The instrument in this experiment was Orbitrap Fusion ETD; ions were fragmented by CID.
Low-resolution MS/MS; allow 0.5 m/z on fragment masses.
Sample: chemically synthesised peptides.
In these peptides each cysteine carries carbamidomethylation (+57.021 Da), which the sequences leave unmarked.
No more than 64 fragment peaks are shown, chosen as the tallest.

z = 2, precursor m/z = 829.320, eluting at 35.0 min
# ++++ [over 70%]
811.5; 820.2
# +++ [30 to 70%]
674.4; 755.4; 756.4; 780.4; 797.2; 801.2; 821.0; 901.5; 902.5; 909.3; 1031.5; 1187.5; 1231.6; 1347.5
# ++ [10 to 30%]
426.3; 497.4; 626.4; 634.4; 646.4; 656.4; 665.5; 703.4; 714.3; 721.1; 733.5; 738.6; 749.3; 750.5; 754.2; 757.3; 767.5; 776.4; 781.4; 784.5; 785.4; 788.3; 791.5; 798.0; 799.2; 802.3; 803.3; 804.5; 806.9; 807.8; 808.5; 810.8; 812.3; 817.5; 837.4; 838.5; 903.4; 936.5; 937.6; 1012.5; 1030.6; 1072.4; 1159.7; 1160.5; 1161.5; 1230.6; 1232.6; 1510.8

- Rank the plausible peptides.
  #1 FYCDYCDTYLTH, near certain, 99%

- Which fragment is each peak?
  634.4: y5
909.3: y7
1072.4: y8
1187.5: y9
1347.5: y10
674.4: y10^2+
749.3: y6 or b5
820.2: parent-H2O^2+

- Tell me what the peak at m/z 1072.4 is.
  Ion: y8. m/z: 1072.4. Corresponds to the last 8 residues (YCDTYLTH), charge 1+.